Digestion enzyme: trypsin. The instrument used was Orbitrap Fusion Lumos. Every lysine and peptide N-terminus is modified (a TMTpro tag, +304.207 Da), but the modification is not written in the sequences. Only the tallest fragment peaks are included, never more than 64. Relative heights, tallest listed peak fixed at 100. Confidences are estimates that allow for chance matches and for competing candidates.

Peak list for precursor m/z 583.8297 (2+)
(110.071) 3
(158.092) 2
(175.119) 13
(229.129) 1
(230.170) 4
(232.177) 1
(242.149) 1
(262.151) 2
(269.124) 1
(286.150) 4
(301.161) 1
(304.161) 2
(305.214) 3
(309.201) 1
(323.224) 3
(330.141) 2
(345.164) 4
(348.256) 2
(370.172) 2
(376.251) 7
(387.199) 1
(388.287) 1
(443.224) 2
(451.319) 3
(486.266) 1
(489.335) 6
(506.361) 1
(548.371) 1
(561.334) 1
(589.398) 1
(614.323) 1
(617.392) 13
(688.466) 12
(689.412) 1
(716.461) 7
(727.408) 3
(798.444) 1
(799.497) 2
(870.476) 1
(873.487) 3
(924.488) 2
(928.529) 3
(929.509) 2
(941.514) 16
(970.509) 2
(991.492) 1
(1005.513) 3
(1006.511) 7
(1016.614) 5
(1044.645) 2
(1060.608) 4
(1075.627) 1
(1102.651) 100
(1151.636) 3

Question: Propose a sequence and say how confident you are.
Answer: {"ALQVM[Oxidation]ER": "confident, 99%"}

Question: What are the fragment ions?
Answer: 158.092 [y1-NH3] | 175.119 [y1] | 286.150 [y2-H2O] | 304.161 [y2] | 305.214 [tag ion] | 348.256 [a1] | 376.251 [b1] | 387.199 [y6-H2O^2] | 486.266 [y4-CH4SO] | 489.335 [b2] | 589.398 [a3] | 614.323 [y5-CH4SO] | 617.392 [b3] | 688.466 [a4] | 716.461 [b4] | 727.408 [y6-CH4SO] | 799.497 [b5-CH4SO]

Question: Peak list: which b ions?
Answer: b1, b2, b3 and b4.

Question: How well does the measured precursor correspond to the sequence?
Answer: Calculation gives m/z 583.8298, hence an error of -0.1 ppm.